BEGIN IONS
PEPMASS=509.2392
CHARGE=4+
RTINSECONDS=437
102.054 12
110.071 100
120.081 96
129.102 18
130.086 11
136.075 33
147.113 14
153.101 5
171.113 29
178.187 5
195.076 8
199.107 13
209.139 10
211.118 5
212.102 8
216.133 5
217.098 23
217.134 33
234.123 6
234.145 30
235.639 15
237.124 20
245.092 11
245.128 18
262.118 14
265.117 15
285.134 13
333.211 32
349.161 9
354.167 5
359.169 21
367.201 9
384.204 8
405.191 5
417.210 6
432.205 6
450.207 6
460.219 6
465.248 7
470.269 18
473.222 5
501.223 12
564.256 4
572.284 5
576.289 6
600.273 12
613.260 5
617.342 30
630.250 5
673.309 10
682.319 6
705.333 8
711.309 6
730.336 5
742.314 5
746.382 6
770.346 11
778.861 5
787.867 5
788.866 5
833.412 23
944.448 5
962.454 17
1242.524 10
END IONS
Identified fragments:
147.113  y1 +K
234.145  y2 +S
333.211  y3 +V
470.269  y4 +H
235.639  y4 2+
617.342  y5 +F
746.382  y6 +E
833.412  y7 +S
417.210  y7 2+
962.454  y8 +E
682.319  y11 2+ +HTY
787.867  y13 2+ +PN
199.107  b2 +TP
460.219  b4 +FN
129.102  y1-H2O
130.086  y1-NH3
216.133  y2-H2O
944.448  y8-H2O
473.222  y8-NH3 2+
673.309  y11-H2O 2+
730.336  y12-H2O 2+
778.861  y13-H2O 2+
171.113  a2
212.102  int(NP)
217.134  int(PF-CO)
234.123  int(FN-CO)
237.124  int(TY-CO)
245.128  int(PF)
262.118  int(FN)
265.117  int(TY)
285.134  int(FH)
349.161  int(PNH)
359.169  int(PFN)
384.204  int(FHV)
450.207  int(PNHT)
742.314  int(PNHTYE)
102.054  imm. E
110.071  imm. H
120.081  imm. F
136.075  imm. Y
Interpretation: TPFNPNHTYESEFHVSK (prob. 0.99)
Molecular formula: C92H128N24O29
Calculated mass: 2032.9279 Da
Precursor mass error: -0.1 ppm
Share of listed intensity explained: 79%
Backbone bonds with an ion: 11 of 16
Measured neutral mass: 2032.928 Da

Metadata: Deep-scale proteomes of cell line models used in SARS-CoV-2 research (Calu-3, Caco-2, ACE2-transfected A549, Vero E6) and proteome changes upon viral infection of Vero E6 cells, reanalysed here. The digestion used trypsin. Recorded on Orbitrap Fusion Lumos.